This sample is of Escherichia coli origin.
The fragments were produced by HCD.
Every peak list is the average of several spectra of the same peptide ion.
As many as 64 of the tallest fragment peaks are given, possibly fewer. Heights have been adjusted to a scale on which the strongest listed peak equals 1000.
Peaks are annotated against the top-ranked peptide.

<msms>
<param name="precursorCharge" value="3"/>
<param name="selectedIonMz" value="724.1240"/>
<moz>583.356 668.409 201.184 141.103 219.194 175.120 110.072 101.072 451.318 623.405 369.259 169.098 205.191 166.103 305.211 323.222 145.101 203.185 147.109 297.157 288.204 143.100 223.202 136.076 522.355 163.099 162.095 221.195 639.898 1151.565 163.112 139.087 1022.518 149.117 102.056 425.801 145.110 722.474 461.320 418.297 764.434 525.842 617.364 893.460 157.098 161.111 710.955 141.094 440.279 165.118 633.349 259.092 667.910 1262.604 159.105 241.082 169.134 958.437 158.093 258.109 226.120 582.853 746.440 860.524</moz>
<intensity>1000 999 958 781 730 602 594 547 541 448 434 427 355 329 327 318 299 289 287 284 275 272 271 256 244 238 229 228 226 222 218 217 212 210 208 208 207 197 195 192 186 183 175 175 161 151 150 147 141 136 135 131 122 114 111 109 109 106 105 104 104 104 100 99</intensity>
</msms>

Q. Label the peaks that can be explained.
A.
451.318	y1
522.355	y2
623.405	y3
722.474	y4
369.259	b1^2+
425.801	b2^2+
461.320	b3^2+
525.842	b4^2+
583.356	b5^2+
639.898	b6^2+
668.409	b7^2+
860.524	b11^2+
102.056	imm E
305.211	intact tag

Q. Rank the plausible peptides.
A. (+304.21)-K(+304.21)IAEDLGLVTAK(+304.21)
Chance of being right: 99%

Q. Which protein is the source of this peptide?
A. tRNA-specific 2-thiouridylase MnmA (mnmA, P25745), residues 180 to 191.

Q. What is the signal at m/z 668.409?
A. m/z 668.409, ion b7^2+, the first 7 residues (KIAEDLG), charge 2+.

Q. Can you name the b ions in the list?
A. b1, b2, b3, b4, b5, b6, b7 and b11.